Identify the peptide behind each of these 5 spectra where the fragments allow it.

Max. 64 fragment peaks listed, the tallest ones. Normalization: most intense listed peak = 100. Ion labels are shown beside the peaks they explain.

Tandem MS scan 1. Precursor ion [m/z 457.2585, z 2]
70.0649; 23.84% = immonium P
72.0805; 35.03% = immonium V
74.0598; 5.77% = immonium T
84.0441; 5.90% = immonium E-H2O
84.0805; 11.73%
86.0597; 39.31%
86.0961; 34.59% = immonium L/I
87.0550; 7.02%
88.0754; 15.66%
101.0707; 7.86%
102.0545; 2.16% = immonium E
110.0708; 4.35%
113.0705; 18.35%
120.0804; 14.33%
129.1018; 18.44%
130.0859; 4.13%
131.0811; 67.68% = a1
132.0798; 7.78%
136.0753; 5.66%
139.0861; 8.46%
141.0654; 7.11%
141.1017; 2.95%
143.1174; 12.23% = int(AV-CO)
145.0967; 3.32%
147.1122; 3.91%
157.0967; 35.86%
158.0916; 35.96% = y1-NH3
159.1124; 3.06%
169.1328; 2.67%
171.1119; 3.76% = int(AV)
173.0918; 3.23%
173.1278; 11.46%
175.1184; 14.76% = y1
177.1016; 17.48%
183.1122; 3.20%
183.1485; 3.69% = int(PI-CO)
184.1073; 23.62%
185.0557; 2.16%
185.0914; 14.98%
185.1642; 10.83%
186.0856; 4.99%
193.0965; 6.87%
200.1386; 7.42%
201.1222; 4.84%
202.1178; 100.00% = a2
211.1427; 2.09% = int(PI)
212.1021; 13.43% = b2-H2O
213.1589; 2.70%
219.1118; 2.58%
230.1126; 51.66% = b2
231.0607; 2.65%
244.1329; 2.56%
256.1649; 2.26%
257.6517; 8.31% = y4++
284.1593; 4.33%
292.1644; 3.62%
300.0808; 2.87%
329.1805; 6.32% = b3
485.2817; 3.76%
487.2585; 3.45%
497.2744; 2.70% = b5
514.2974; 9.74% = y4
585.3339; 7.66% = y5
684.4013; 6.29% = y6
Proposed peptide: (+57.02)-TAVAPIER
Confidence in the match: 50%

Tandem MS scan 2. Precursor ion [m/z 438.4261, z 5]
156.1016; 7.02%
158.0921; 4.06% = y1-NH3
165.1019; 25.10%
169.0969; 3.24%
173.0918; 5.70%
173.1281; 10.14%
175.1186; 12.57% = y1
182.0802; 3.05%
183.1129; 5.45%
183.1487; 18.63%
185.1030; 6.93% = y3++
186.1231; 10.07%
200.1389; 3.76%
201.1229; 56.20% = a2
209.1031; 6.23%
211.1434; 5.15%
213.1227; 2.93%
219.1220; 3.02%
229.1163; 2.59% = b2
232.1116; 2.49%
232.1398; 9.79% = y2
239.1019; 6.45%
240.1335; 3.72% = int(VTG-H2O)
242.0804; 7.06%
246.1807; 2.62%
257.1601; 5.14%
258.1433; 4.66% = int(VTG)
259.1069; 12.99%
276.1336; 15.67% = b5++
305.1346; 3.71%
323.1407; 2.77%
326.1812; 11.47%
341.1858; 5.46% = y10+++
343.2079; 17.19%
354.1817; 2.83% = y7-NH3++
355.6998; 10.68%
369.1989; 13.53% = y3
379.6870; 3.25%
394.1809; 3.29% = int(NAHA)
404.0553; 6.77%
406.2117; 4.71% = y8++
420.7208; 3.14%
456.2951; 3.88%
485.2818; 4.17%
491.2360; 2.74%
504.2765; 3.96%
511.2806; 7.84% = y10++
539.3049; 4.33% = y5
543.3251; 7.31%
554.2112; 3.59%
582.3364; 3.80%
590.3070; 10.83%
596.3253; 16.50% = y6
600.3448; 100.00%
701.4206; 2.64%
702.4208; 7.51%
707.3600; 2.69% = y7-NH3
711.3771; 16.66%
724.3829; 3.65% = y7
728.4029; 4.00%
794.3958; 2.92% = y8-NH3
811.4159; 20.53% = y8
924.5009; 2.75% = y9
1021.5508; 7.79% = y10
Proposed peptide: DINAHAC(+57.02)VTGKPISQGGIHGR
Confidence in the match: 99%
Modified residues: carbamidomethylation on C7
Calculated monoisotopic mass: 2187.0967 Da
Precursor mass error: -1.2 ppm
Explained intensity: 36%
Backbone bonds with an ion: 11 of 20
Peptide ends: one end was not made by the enzyme
Residues whose order the peaks leave open: D1-I2, N3-H5, A6-K11, G17-I18

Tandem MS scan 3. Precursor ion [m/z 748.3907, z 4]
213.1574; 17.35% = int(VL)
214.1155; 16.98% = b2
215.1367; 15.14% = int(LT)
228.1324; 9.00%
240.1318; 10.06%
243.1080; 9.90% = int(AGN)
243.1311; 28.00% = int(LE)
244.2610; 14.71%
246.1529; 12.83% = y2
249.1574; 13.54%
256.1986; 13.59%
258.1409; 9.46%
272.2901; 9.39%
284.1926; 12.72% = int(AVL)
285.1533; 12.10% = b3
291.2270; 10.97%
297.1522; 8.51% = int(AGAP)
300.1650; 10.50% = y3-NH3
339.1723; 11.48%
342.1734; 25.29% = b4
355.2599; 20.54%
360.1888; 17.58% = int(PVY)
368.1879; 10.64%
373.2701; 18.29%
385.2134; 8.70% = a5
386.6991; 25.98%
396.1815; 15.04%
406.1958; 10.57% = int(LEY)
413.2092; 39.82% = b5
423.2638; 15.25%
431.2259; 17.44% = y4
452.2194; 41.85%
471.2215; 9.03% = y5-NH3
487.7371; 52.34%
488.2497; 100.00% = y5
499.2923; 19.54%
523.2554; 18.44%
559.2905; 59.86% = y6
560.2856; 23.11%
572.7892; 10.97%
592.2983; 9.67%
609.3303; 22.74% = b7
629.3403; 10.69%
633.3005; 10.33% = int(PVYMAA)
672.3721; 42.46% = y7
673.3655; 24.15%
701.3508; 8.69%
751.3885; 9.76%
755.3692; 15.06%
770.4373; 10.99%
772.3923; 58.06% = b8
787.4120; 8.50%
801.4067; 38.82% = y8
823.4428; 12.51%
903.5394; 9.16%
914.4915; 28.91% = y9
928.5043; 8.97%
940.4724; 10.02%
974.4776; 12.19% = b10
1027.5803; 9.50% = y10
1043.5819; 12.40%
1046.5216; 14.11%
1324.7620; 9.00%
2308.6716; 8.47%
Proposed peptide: (+57.02)-VGAGAPVYMAAVLEYLTAEILELAGNAAR
Confidence in the match: 40%

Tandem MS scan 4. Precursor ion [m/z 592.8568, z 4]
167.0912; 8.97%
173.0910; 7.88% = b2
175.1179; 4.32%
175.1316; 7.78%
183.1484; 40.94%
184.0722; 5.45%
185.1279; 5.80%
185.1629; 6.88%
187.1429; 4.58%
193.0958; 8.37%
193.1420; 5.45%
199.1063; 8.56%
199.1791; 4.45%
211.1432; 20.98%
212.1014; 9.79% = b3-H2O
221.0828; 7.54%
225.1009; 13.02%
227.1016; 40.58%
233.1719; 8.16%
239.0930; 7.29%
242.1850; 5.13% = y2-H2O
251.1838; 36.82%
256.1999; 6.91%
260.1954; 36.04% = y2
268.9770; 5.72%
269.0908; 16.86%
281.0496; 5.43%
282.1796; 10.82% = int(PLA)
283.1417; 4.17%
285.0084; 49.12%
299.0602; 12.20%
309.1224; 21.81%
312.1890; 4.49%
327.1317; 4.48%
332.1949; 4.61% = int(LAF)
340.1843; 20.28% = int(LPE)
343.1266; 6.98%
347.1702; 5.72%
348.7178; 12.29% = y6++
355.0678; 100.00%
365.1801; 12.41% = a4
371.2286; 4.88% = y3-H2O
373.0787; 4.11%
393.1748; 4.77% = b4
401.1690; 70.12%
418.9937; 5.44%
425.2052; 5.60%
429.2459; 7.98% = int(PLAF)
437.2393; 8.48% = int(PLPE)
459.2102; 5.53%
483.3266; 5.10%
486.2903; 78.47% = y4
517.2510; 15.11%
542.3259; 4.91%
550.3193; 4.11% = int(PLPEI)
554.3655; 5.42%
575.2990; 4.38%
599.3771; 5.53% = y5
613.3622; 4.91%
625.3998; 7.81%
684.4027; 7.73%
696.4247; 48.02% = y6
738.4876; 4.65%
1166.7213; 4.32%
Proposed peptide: ATGYPLAFIAAKIALGIPLPEIK at M+1
Confidence in the match: 90%
Modified residues: none
Calculated monoisotopic mass: 2366.3977 Da
Explained intensity: 30%
Backbone bonds with an ion: 6 of 22
Residues whose order the peaks leave open: A1-T2, G3-Y4, P5-I17, P20-E21, I22-K23

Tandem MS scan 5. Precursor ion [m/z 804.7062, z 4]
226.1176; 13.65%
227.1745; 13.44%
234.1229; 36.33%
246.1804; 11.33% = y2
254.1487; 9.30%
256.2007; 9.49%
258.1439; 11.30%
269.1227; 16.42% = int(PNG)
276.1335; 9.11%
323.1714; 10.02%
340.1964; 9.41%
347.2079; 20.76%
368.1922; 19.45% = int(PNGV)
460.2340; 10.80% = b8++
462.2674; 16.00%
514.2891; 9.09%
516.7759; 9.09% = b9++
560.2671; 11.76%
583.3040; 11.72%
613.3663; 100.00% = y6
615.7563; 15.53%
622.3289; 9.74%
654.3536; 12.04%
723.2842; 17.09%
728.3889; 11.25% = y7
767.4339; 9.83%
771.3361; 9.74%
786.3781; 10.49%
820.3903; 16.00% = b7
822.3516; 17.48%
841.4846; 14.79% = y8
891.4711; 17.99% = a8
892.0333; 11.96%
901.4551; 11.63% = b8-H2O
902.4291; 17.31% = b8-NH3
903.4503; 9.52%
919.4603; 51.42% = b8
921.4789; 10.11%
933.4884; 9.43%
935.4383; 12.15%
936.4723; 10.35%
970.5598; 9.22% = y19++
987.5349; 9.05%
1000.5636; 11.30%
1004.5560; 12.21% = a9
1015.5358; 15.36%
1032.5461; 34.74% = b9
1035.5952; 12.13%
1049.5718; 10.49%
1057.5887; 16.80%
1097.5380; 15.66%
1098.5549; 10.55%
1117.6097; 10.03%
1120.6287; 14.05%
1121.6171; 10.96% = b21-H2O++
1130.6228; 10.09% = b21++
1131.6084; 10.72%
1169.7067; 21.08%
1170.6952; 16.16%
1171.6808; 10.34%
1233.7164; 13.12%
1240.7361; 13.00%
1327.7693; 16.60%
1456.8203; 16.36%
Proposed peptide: QISRDYGVLLESAGIALRGLFIIDPNGVVK at M+2
Confidence in the match: 90%
Modified residues: none
Calculated monoisotopic mass: 3212.7921 Da
Explained intensity: 39%
Backbone bonds with an ion: 9 of 29
Residues whose order the peaks leave open: Q1-G7, L10-E11, S12-F21, P25-V28, V29-K30

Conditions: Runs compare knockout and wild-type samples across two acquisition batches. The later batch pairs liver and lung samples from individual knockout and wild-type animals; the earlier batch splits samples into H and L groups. Proteins were subjected to digestion with trypsin. The data were collected using HCD fragmentation.